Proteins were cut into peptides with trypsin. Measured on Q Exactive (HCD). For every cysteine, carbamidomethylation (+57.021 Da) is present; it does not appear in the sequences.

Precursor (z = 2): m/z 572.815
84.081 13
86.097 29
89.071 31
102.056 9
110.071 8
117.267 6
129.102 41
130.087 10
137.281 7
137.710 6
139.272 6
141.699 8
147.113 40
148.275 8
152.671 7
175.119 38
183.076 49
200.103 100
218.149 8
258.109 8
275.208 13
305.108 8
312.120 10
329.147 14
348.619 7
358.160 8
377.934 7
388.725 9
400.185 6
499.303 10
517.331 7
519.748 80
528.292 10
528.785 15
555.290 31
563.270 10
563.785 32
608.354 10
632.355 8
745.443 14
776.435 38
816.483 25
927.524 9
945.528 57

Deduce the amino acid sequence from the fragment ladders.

From precursor m/z 572.815 and charge 2+, the neutral mass comes to 1143.615 Da.

y-ion ladder, read starting at the C-terminus, from H2O plus a proton (19.018):
y1 147.113: +128.095 = K
y2 275.208: +128.095 = K
y4 517.331: +242.123 = possibly E + L/I, or K + N
y5 632.355: +115.024 = D
y6 745.443: +113.088 = L/I
y7 816.483: +71.040 = A
y8 945.528: +129.045 = E
The gap from the last y ion to the whole peptide (MH+) is 199.09, which corresponds to possibly A + Q

b series, N-terminal end first, starting from the mass of a proton (1.007):
b2 200.103: +199.096 = possibly A + Q
b3 329.147: +129.044 = E
b4 400.185: +71.038 = A

These steps get as far as {199.096}EALD{242.123}KK, leaving the gaps open. Any L could be I.

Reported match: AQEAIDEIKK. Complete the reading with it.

AQ accounts for the 199.096 gap (calc. 199.096).
EI accounts for the 242.123 gap (calc. 242.127).
Whole peptide: calculated 1143.614 Da, measured 1143.615.

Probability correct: 99%
Peak identities: y1+ (147.113) | y2+ (275.208) | y4+ (517.331) | y5+ (632.355) | y6+ (745.443) | y7+ (816.483) | y8+ (945.528) | b2+ (200.103) | b3+ (329.147) | b4+ (400.185) | y1-H2O+ (129.102) | y1-NH3+ (130.087) | y8-H2O+ (927.524) | y9-H2O++ (528.292) | y9-NH3++ (528.785) | b2-NH3+ (183.076) | b3-NH3+ (312.120) | int(QE) (258.109) | int(IDE) (358.160) | K-NH3 immonium (84.081) | L/I immonium (86.097) | E immonium (102.056)